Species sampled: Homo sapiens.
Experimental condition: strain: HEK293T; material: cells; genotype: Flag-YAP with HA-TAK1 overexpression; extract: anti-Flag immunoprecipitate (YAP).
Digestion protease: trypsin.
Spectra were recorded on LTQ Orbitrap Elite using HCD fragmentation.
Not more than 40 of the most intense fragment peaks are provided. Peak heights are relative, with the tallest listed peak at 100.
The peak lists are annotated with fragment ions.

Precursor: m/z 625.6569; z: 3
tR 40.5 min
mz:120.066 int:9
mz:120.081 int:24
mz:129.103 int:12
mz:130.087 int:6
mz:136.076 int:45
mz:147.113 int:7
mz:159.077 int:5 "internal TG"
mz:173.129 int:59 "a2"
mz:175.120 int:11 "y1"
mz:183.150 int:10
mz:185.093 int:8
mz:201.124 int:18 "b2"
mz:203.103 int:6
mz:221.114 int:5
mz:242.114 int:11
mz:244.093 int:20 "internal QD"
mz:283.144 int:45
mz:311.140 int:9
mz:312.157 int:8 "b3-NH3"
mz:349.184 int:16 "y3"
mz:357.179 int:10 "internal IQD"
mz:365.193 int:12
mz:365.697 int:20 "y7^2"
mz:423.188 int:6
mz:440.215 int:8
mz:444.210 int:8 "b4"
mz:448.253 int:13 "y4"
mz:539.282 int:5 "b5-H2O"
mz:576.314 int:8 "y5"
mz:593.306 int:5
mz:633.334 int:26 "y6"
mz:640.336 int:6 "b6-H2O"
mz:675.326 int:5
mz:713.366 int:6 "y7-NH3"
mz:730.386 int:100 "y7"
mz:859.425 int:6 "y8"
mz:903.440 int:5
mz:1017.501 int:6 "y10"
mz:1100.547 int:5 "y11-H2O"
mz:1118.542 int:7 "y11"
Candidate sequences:
- SIQDLTVTGTEPGQVSSR: 99%
Modifications: none
Precursor mass error: +5.7 ppm
Explained intensity: 60%
Cleavages seen: 11 of 17
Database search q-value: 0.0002
Source protein: Mitogen-activated protein kinase kinase kinase 7 (MAP3K7, O43318)
Position in protein: 439-456
Protein's organism: Homo sapiens
Neutral mass: 1873.949 Da
Order not shown by the fragments: S1-I2, Q3-D4, L5-V7, G9-T10